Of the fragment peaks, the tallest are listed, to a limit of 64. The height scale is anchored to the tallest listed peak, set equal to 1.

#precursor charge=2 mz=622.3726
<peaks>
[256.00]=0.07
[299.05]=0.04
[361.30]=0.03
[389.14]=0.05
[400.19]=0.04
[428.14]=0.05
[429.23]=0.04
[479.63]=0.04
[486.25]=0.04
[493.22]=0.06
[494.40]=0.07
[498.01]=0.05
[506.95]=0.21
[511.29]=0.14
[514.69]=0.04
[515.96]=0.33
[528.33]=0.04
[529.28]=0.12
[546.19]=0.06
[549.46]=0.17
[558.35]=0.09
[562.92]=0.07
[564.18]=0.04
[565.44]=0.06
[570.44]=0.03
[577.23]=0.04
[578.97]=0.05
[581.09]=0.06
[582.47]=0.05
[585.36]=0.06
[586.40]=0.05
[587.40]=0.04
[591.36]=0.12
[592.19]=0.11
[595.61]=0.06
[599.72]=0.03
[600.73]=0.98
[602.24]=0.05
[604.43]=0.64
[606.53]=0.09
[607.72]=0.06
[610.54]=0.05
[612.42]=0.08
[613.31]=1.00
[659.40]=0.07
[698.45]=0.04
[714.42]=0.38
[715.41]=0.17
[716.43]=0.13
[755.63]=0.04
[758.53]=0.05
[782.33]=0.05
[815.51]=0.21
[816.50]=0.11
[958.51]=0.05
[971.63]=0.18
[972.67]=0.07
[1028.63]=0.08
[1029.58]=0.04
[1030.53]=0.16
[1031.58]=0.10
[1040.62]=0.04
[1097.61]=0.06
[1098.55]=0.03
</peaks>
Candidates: {"SKGGVVGIK[Carbamidomethyl]VDK": "65%", "SKGGVVGIKVD[Carbamidomethyl]K": "5%"}
Neutral mass: 1242.731 Da
What each peak is, taking the likeliest candidate:
361.30	y3
659.40	y5
815.51	y7
971.63	y9
1028.63	y10
585.36	b7
1097.61	b11
549.46	b11^2
529.28	y4-NH3
511.29	b6-NH3
613.31	precursor-H2O^2
816.50	y7 M+1
972.67	y9 M+1
1029.58	y10 M+1
1098.55	b11 M+1

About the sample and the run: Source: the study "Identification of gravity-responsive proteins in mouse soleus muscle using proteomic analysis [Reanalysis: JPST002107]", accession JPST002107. The sample under study is from Mus musculus. The digestion used trypsin. Data were collected with CID fragmentation on LTQ Orbitrap Elite. Fragment masses are of low resolution, good to about 0.5 m/z.